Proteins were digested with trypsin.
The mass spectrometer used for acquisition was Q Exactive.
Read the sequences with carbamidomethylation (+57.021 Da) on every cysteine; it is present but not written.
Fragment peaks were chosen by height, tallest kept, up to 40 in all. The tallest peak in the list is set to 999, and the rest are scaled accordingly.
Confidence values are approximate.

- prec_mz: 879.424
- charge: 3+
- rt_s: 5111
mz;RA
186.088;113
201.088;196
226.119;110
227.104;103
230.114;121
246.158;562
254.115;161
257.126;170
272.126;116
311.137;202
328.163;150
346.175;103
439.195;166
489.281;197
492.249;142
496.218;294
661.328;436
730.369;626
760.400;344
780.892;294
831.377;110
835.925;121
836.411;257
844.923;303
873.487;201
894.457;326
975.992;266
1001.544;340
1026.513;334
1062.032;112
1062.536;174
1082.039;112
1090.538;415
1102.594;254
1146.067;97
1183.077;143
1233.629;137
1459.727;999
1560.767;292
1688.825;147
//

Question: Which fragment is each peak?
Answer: 186.088 int. GQ, 201.088 b2, 227.104 int. PE, 230.114 int. QT, 246.158 y2, 254.115 b3-H2O, 257.126 int. AGQ, 272.126 b3, 311.137 b4-H2O, 328.163 int. AAGQ, 439.195 b5-H2O, 489.281 y4, 492.249 int. TYVQ, 496.218 b6-H2O, 661.328 y6, 730.369 y14^2, 760.400 y7, 780.892 y15^2, 835.925 y16-H2O^2, 836.411 y16-NH3^2, 844.923 y16^2, 873.487 y8, 894.457 y17^2, 975.992 y18^2, 1001.544 y10, 1026.513 y19^2, 1062.032 y20^2, 1062.536 y20^2 13C, 1082.039 y21-NH3^2, 1090.538 y21^2, 1102.594 y11, 1146.067 y22-NH3^2, 1183.077 y23^2, 1233.629 y12, 1459.727 y14, 1560.767 y15, 1688.825 y16

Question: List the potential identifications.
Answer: EAAGQGATYVQTPEMTGAIVGDKDAR
Assignment confidence: 99%

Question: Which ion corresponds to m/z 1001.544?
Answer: m/z 1001.544 is labelled y10, which refers to the last 10 residues (GAIVGDKDAR), charge 1+.